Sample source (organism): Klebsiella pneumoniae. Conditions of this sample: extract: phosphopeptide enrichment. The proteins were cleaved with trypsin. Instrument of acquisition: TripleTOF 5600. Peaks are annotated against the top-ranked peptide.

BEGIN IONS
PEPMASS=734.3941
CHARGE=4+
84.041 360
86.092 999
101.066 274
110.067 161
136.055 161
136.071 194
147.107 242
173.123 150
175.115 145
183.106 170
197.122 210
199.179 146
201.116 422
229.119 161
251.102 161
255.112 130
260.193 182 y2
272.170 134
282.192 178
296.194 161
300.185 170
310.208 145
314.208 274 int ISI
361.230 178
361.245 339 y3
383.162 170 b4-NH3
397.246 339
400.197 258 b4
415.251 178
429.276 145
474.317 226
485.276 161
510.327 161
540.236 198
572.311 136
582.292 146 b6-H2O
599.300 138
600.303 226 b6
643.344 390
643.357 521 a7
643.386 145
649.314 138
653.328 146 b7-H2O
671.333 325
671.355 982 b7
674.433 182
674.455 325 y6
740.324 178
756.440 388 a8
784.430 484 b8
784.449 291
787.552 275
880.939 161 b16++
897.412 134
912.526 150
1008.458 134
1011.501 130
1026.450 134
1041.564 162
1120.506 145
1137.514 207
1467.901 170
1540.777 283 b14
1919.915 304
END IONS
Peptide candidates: {"GRGEISAIQEVERDYGC[+57.0215]QVISIITLK": "90%"}
Modified residues: carbamidomethylation on C17
Formula: C126H212N36O42S
Calculated monoisotopic mass: 2933.5281 Da
Intensity explained: 32%
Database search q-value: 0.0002
From protein: Orotate phosphoribosyltransferase (pyrE, A6TFN4)
Position in protein: 160-185
Species: Klebsiella pneumoniae
Order not fixed by the main ion series: G1-E4, I5-S6, Q9-D14, Y15-G16, C17-I20, S21-I23, L25-K26